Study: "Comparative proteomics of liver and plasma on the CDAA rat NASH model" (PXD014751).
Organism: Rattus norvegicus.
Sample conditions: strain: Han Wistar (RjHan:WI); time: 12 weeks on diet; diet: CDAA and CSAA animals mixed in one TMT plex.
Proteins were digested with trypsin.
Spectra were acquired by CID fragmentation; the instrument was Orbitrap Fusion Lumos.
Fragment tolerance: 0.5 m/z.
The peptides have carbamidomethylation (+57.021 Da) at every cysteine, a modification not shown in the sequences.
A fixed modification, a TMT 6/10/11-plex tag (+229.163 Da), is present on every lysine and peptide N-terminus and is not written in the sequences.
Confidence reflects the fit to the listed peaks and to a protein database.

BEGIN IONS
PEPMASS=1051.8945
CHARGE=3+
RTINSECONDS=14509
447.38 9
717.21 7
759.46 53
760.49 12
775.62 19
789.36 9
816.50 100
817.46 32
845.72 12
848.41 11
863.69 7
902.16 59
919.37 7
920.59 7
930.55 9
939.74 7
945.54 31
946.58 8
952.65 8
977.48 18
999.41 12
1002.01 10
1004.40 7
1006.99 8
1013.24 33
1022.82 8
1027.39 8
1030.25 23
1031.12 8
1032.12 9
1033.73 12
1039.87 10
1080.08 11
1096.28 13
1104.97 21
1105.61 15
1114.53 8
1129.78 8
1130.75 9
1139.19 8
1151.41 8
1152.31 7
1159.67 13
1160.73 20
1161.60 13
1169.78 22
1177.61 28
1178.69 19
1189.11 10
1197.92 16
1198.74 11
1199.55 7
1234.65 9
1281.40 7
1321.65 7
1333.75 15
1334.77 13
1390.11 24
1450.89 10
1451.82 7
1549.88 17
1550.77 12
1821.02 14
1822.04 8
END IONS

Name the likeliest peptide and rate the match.
SADFVVESIGSEVGTLGFAIEGPSQAK (0.99)

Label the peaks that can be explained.
y2: 447.38
y5: 759.46
y5 isotope: 760.49
b13++: 775.62
y6: 816.50
y6 isotope: 817.46
b15-H2O++: 845.72
b6: 848.41
b16-H2O++: 902.16
b17-H2O++: 930.55
b17++: 939.74
y7: 945.54
y7 isotope: 946.58
b7: 977.48
b18++: 1013.24
y20-H2O++: 1080.08
b20-H2O++: 1096.28
b20++: 1104.97
y9: 1129.78
b9-H2O: 1159.67
b21-H2O++: 1160.73
b21++: 1169.78
b9: 1177.61
b9 isotope: 1178.69
b22-H2O++: 1189.11
b10: 1234.65
b24-H2O++: 1281.40
b11: 1321.65
y11: 1333.75
y11 isotope: 1334.77
b26++: 1390.11
b12: 1450.89
b12 isotope: 1451.82
b13: 1549.88
b13 isotope: 1550.77
b16: 1821.02
b16 isotope: 1822.04

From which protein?
Filamin B (Flnb, A0A0G2JXT8), residues 567 to 593.